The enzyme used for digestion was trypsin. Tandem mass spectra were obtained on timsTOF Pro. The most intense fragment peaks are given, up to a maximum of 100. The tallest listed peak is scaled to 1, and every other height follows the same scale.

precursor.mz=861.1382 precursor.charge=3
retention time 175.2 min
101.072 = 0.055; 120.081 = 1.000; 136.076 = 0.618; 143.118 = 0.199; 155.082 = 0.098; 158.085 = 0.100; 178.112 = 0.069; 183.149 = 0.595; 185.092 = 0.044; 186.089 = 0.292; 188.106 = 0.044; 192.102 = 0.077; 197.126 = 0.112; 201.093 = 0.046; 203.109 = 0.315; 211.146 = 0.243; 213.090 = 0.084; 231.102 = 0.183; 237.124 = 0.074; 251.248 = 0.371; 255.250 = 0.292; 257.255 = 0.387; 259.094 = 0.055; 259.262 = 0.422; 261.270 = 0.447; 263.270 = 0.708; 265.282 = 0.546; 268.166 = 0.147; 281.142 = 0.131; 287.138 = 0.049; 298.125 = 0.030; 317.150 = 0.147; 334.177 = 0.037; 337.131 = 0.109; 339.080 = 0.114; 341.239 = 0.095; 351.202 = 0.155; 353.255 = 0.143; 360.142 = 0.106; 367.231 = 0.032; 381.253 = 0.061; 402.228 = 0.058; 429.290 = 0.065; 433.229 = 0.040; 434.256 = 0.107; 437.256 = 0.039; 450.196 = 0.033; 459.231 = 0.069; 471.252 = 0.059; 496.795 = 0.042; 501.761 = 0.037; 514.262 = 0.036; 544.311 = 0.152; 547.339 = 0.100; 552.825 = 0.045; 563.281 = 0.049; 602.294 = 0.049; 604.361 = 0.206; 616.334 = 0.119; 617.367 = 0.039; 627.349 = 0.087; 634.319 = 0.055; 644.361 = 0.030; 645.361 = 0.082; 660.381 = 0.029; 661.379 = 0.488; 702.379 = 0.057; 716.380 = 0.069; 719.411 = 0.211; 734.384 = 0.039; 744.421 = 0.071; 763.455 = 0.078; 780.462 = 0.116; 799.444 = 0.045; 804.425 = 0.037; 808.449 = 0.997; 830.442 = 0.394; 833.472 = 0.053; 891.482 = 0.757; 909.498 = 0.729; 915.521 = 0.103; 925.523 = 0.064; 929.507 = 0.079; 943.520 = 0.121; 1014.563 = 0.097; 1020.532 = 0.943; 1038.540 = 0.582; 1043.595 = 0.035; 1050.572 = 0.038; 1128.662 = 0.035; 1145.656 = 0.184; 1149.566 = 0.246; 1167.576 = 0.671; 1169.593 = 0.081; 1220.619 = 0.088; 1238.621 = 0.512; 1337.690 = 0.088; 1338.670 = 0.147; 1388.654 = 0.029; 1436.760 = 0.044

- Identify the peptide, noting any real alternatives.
  (+304.21)-ELGGFTEEAVVPLGLYTGQLAL, very high, 99%

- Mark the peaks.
  120.08 imm. F
808.45 b5
1020.53 b7-H2O
891.48 b6-H2O
909.50 b6
1167.58 b8
136.08 imm. Y
1038.54 b7
1238.62 b9
661.38 b4
1149.57 b8-H2O
604.36 b3
1145.66 y11
544.31 internal-PLGLY
268.17 internal-PLG
197.13 internal-VP
434.26 b1
360.14 internal-TEE
547.34 b2
1220.62 b9-H2O
1337.69 b10
645.36 internal-PLGLYT
101.07 imm. Q
259.09 internal-EE
1436.76 b11
334.18 internal-GLY
450.20 internal-YTGQ
367.23 internal-AVVP

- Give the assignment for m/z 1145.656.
  The peak at m/z 1145.656 is y11: the last 11 residues (PLGLYTGQLAL), charge 1+.

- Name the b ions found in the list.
  b1, b2, b3, b4, b5, b6, b7, b8, b9, b10 and b11.